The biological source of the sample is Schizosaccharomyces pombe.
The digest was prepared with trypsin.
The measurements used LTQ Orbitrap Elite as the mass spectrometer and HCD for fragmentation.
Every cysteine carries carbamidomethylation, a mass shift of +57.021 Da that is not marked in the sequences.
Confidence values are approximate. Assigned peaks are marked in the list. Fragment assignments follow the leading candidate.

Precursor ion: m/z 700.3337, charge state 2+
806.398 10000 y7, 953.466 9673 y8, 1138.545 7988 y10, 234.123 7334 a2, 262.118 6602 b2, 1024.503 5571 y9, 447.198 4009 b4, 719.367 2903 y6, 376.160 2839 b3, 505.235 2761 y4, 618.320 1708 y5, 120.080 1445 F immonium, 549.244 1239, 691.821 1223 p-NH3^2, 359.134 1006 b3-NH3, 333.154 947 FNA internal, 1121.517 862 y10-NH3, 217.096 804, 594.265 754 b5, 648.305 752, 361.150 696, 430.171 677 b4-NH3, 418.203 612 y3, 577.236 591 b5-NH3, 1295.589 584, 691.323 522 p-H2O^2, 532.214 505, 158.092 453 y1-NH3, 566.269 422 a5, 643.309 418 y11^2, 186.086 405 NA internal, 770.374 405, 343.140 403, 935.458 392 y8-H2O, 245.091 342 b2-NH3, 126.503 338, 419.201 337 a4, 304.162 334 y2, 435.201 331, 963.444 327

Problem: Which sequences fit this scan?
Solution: NFNAFSTLSNER [confident]

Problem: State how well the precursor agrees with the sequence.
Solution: The calculated m/z is 700.3337, so the error is 0.0 ppm.

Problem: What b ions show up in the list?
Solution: b2, b3, b4 and b5.

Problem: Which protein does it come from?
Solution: Large ribosomal subunit protein eL13 (rpl13, O74175), residues 172 to 183.

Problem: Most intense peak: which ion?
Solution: What appears at m/z 806.398 is y7, namely the last 7 residues (STLSNER), charge 1+.